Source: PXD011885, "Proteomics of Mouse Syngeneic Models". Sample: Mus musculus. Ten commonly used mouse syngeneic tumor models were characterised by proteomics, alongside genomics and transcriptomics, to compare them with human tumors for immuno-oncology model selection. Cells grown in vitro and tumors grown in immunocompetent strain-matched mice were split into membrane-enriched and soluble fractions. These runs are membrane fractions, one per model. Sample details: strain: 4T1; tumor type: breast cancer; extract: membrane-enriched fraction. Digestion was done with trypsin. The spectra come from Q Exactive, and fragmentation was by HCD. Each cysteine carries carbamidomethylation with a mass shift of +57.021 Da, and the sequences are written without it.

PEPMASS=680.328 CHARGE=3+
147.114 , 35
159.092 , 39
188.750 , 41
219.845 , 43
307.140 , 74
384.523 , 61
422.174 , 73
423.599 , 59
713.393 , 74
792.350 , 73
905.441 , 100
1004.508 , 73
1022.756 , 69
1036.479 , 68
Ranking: {"ASDFLEWWVIELQDCK": "probable"}
Mods: only the fixed ones
Calculated mass: 2037.9506 Da
Bonds covered: 6 of 15
Neutral mass: 2037.962 Da
Peak identities:
147.114 , 35 (y1)
159.092 , 39 (immonium W)
188.750 , 41 (n/a)
219.845 , 43 (n/a)
307.140 , 74 (y2)
384.523 , 61 (n/a)
422.174 , 73 (y3)
423.599 , 59 (n/a)
713.393 , 74 (n/a)
792.350 , 73 (y6)
905.441 , 100 (y7)
1004.508 , 73 (y8)
1022.756 , 69 (n/a)
1036.479 , 68 (n/a)